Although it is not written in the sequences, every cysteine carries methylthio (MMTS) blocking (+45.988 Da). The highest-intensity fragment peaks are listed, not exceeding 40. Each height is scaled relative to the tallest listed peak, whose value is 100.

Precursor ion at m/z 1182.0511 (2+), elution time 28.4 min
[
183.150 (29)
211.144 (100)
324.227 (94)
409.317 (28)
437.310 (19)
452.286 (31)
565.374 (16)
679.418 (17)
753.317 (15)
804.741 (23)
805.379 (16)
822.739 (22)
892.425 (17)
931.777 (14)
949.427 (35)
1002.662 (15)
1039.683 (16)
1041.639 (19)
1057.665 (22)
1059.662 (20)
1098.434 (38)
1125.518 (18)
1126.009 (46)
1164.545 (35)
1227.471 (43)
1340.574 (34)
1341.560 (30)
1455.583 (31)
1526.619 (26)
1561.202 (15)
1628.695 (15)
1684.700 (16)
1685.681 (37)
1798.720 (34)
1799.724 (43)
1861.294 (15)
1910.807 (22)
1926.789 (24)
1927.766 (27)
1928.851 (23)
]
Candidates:
1. IPLIQNGTADLECGSTTNNAER, 0.99
PTMs: only the fixed ones
Elemental formula: C95H159N29O37S2
Precursor error: -0.7 ppm
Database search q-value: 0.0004
Precursor neutral mass: 2362.088 Da
Residues whose order the peaks leave open: G7-T8, T16-R22
Identified fragments:
- a2, 183.150
- b2, 211.144
- b3, 324.227
- a4, 409.317
- b4, 437.310
- int PLIQ, 452.286
- b5, 565.374
- b6, 679.418
- y7, 805.379
- y8, 892.425
- y9, 949.427
- y10, 1098.434
- y21^2, 1125.518
- y11, 1227.471
- y12, 1340.574
- y13, 1455.583
- y14, 1526.619
- y16, 1684.700
- y17, 1798.720
- y17 13C, 1799.724
- y18, 1926.789

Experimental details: Digestion of the proteins employed trypsin. The measurements used Orbitrap Exploris 480 as the mass spectrometer and HCD for fragmentation.